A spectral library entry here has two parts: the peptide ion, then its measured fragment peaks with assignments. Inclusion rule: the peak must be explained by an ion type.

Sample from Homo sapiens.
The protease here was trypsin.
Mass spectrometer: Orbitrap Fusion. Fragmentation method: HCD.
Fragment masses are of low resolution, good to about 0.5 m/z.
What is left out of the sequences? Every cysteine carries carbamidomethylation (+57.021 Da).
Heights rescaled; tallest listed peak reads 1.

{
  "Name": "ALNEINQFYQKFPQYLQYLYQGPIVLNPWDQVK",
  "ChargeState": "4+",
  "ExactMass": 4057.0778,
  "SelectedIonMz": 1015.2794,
  "mz_array": [129.10, 136.11, 147.09, 386.93, 428.18, 489.33, 541.33, 655.19, 675.48, 683.73, 772.48, 773.44, 783.57, 829.27, 861.75, 886.56, 887.55, 930.50, 943.18, 999.56, 1000.53, 1063.54, 1098.65, 1099.67, 1145.39, 1201.97, 1221.60, 1222.59, 1308.87, 1309.84, 1365.85, 1366.79, 1496.80, 1497.92],
  "intensity_array": [0.13, 0.59, 0.12, 0.24, 0.20, 0.14, 0.17, 0.51, 0.14, 0.22, 1.00, 0.42, 0.11, 0.11, 0.11, 0.83, 0.38, 0.14, 0.18, 0.96, 0.45, 0.16, 0.48, 0.21, 0.55, 0.31, 0.15, 0.12, 0.45, 0.30, 0.44, 0.40, 0.17, 0.18],
  "annotation": ["y1-H2O", "imm Y", "y1", "y6²⁺", "b4", "y4", "b5", "y11²⁺", "y5 or b11²⁺", "y12²⁺", "y6", "y6+i", "b7", "y14²⁺", "b14²⁺", "y7", "y7+i", "b8", "b15²⁺", "y8", "y8+i", "b17²⁺", "y9", "y9+i", "b18²⁺", "b19²⁺", "b10", "b10+i", "y11", "y11+i", "y12", "y12+i", "b12", "b12+i"]
}
Estimated confidence: 99%

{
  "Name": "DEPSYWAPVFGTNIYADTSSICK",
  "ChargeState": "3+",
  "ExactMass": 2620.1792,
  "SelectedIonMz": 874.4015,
  "mz_array": [120.14, 136.04, 159.12, 307.14, 420.41, 574.26, 594.32, 616.39, 695.54, 778.43, 788.88, 821.49, 838.79, 849.28, 850.45, 881.49, 882.40, 887.14, 906.68, 1044.52],
  "intensity_array": [0.16, 0.29, 0.12, 0.21, 0.19, 0.15, 0.23, 0.22, 0.14, 0.13, 0.47, 0.14, 0.50, 0.42, 0.22, 0.61, 0.18, 0.31, 0.15, 1.00],
  "annotation": ["imm F", "imm Y", "imm W", "y2", "y3", "b5-H2O", "y5", "b11-H2O²⁺", "y6", "b6", "y14²⁺", "a7", "y15²⁺", "b7", "b7+i", "y8", "y8+i", "y16²⁺", "b16²⁺", "y9"]
}
Estimated confidence: 99%

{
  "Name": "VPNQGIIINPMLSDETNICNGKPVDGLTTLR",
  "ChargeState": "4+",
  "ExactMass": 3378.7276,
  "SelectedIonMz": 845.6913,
  "mz_array": [418.46, 475.56, 486.50, 524.08, 589.40, 609.42, 610.41, 660.46, 661.41, 716.15, 722.48, 723.48, 772.67, 775.49, 811.52, 829.83, 835.64, 880.35, 932.59, 944.81, 949.63, 950.62, 971.66, 972.68, 1002.38, 1045.85, 1102.44, 1177.65, 1178.72, 1216.42, 1430.85],
  "intensity_array": [0.10, 0.36, 0.08, 0.44, 0.06, 0.17, 0.06, 0.19, 0.10, 0.16, 0.30, 0.17, 0.09, 0.09, 0.37, 0.16, 0.17, 0.21, 0.06, 0.18, 0.71, 0.34, 0.32, 0.19, 0.32, 1.00, 0.85, 0.10, 0.07, 0.19, 0.07],
  "annotation": ["b8²⁺", "b9²⁺", "y9²⁺", "b10²⁺", "b11²⁺", "b6", "b6+i", "y6", "y6+i", "y13²⁺", "b7", "b7+i", "y14²⁺", "y7", "b15²⁺", "y15²⁺", "b8", "y16²⁺", "b9-NH3", "y17²⁺", "b9", "b9+i", "y9", "y9+i", "y18²⁺", "y19²⁺", "y20²⁺", "b11", "b11+i", "y22²⁺", "y13"]
}
Estimated confidence: 98%